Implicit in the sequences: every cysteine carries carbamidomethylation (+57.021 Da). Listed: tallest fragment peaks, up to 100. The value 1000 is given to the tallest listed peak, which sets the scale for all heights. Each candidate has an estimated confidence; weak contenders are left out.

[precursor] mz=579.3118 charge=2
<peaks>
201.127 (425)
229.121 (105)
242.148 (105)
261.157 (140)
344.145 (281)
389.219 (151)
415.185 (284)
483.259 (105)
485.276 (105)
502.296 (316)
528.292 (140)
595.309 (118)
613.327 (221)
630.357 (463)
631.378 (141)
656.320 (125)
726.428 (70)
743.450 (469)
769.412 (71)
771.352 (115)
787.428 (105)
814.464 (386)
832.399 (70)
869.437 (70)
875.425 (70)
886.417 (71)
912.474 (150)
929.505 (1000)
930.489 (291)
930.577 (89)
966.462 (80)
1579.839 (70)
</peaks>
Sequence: DIDALQLQNK (secure)
PTMs: none | Elemental formula: C49H84N14O18 | Mass error: +0.2 ppm | Share of listed intensity explained: 76% | Bond coverage: 7 of 9
Peaks accounted for:
m/z 201.127: a2
m/z 229.121: b2
m/z 242.148: int. LQ
m/z 261.157: y2
m/z 344.145: b3
m/z 389.219: y3
m/z 415.185: b4
m/z 485.276: y4-NH3
m/z 502.296: y4
m/z 613.327: y5-NH3
m/z 630.357: y5
m/z 656.320: b6
m/z 726.428: y6-NH3
m/z 743.450: y6
m/z 769.412: b7
m/z 814.464: y7
m/z 912.474: y8-NH3
m/z 929.505: y8

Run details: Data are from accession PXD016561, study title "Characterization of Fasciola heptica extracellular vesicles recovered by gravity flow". The sample was obtained from Fasciola hepatica. The study characterises the protein cargo of extracellular vesicles released in vitro by adult Fasciola hepatica and isolated by a gravity flow dialysis method, comparing it with vesicles from differential centrifugation, and tests their immunomodulatory effects on murine dendritic cells. The deposited data are a shotgun proteomics identification of the gravity-flow vesicles. Sample conditions: material: extracellular vesicles from excretory-secretory products; time: adult stage, 5 h culture; extract: gravity flow dialysis isolation. Enzyme: trypsin.